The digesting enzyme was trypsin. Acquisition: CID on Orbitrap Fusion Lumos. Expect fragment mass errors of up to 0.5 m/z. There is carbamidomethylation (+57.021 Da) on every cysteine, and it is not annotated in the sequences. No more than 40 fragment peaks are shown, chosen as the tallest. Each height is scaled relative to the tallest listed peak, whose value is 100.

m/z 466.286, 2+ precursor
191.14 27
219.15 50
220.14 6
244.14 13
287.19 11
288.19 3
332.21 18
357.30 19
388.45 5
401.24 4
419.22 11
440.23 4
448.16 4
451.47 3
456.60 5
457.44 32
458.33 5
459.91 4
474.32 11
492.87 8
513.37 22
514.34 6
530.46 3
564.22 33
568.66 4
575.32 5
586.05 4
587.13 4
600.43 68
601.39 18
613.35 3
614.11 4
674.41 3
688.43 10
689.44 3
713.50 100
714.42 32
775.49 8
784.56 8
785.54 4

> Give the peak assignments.
244.14 y2 +PK, 357.30 y3 +L, 513.37 y5 +GV, 600.43 y6 +S, 713.50 y7 +I, 784.56 y8 +A, 219.15 b2 +FA, 332.21 b3 +I, 419.22 b4 +S, 575.32 b6 +GV, 688.43 b7 +L, 401.24 b4-H2O, 191.14 a2, 457.44 p-H2O(2+), 514.34 y5 13C, 601.39 y6 13C, 689.44 b7 13C, 714.42 y7 13C

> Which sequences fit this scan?
FAISGVLPK [0.99]

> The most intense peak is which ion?
The ion at m/z 713.50 is y7, corresponding to the last 7 residues (ISGVLPK), charge 1+.